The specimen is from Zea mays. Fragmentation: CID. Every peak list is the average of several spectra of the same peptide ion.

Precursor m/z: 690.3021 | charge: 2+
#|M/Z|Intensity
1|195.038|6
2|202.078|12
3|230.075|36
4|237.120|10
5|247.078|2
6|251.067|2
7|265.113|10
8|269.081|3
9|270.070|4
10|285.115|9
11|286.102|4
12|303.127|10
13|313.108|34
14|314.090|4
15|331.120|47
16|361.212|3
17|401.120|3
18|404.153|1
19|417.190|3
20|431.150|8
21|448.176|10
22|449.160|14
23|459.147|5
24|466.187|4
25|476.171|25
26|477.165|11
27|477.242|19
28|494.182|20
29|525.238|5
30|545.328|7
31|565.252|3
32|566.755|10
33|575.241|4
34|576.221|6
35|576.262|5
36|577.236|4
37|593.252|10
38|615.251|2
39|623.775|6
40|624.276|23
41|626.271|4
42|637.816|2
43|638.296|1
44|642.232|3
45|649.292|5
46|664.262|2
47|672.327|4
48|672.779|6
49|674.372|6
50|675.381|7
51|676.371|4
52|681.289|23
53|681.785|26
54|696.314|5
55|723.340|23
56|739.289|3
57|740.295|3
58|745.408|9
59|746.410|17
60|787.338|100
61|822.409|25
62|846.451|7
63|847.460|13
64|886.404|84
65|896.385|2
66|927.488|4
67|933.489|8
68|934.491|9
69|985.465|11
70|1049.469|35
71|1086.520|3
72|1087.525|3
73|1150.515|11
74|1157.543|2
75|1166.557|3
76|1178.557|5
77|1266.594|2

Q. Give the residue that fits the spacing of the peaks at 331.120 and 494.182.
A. Difference 163.062, in line with tyrosine (Y) (residue mass 163.063).

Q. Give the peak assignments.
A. 477.242 (y4), 624.276 (y5), 787.338 (y6), 886.404 (y7), 1049.469 (y8), 525.238 (y8++), 1150.515 (y9), 230.075 (b2), 331.120 (b3), 494.182 (b4), 593.252 (b5), 723.340 (y6-CH4SO), 822.409 (y7-CH4SO), 985.465 (y8-CH4SO), 1086.520 (y9-CH4SO), 566.755 (y9-H2O++), 623.775 (y10-H2O++), 313.108 (b3-H2O), 314.090 (b3-NH3), 476.171 (b4-H2O), 575.241 (b5-H2O), 576.221 (b5-NH3), 739.289 (b6-NH3), 202.078 (a2), 303.127 (a3), 466.187 (a4), 565.252 (a5), 681.289 (precursor-H2O++), 681.785 (precursor-NH3++), 237.120 (internal-TY-CO), 265.113 (internal-TY), 1087.525 (y9-CH4SO isotope)

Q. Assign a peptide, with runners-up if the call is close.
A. DNTYVYM[Oxidation]C[Carbamidomethyl]GLK - very high

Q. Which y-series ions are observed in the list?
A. y4, y5, y6, y7, y8 and y9.

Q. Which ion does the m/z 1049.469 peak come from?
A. m/z 1049.469 = y8; the last 8 residues (YVYMCGLK), charge 1+.

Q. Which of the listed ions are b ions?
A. b2, b3, b4 and b5.